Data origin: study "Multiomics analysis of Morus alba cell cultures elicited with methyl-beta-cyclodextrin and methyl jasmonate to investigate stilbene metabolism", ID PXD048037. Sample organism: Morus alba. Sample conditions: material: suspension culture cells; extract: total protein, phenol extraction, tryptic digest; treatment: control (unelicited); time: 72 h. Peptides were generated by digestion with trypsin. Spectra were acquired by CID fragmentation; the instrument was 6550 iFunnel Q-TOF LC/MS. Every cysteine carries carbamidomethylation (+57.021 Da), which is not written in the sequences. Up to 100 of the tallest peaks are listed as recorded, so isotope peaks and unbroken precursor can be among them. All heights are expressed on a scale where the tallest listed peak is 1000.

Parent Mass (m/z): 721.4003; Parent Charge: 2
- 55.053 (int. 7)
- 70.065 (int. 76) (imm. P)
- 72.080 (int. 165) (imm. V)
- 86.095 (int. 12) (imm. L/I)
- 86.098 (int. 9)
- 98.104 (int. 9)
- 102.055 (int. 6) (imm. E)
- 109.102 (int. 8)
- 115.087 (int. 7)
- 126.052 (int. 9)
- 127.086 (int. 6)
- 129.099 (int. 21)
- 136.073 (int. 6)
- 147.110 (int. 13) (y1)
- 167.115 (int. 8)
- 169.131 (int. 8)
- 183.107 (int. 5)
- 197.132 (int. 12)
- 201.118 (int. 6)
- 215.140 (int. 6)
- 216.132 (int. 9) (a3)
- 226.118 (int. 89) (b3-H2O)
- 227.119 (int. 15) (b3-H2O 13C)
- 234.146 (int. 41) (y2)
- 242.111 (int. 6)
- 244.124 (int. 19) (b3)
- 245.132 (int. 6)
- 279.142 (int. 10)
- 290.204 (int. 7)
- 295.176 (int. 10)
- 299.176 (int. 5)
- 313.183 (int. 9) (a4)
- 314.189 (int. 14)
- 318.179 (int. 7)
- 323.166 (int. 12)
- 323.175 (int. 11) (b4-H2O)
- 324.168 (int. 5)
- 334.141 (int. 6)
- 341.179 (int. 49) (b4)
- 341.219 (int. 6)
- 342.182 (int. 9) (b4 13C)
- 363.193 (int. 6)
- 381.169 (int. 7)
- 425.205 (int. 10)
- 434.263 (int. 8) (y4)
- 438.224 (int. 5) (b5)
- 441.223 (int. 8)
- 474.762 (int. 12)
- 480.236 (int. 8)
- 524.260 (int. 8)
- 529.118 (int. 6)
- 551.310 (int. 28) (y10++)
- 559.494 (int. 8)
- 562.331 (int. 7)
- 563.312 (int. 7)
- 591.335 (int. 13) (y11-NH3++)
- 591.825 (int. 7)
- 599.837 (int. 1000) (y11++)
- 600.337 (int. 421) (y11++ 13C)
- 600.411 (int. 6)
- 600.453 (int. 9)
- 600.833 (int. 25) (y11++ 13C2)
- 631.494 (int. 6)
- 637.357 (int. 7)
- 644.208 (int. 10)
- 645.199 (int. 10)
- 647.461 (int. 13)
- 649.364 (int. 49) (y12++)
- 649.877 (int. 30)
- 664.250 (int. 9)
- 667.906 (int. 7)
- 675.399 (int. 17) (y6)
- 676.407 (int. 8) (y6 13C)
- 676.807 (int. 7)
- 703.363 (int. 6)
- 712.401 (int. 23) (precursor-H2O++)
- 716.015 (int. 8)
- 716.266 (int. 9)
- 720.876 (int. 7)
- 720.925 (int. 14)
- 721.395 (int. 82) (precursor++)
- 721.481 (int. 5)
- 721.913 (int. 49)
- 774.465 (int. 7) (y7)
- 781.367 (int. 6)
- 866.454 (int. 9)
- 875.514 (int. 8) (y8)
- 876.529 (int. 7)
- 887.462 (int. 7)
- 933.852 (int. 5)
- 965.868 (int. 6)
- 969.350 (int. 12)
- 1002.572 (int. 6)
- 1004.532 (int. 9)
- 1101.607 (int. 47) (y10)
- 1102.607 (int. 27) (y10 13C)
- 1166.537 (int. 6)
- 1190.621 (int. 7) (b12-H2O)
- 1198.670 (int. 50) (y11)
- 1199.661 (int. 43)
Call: GSVPPETVLQTVSK
Chance of being right: 0.90
Mods: none; Molecular formula: C63H108N16O22; Matched intensity: 78%; Cleavages seen: 10 of 13; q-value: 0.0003